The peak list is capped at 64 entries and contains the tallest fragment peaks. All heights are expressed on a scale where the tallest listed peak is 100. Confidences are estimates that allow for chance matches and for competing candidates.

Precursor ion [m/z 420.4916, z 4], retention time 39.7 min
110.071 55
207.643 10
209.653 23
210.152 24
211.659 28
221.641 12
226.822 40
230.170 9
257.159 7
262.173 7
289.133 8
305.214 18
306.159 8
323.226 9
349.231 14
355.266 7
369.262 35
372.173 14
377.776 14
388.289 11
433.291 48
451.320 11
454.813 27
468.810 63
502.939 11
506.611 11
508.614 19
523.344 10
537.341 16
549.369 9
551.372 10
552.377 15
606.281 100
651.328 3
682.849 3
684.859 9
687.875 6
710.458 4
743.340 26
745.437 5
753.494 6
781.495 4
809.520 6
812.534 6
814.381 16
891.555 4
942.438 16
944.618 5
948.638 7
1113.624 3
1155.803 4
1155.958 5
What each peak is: 306.159: y2; 606.281: y4; 743.340: y5; 372.173: y5 2+; 814.381: y6; 942.438: y7; 369.262: b1 2+; 433.291: b2 2+; 468.810: b3 2+; 537.341: b4 2+; 289.133: y2-NH3; 110.071: Imm-H; 305.214: whole tag
Ranked matches: {"[TMTpro]-K[TMTpro]QAHWNMR": "99%"}
Modifications: a TMTpro tag on the N-terminus and a TMTpro tag on K1; Molecular formula: C62[13C]14H121N19[15N]4O17S; Precursor error: -0.6 ppm; Bond coverage: 5 of 7; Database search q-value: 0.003; Peptide ends: one end was not made by the enzyme; Order taken from the database: W5-N6, M7-R8

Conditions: Enzyme used for proteolysis: trypsin. Instrument of acquisition: Orbitrap Fusion Lumos.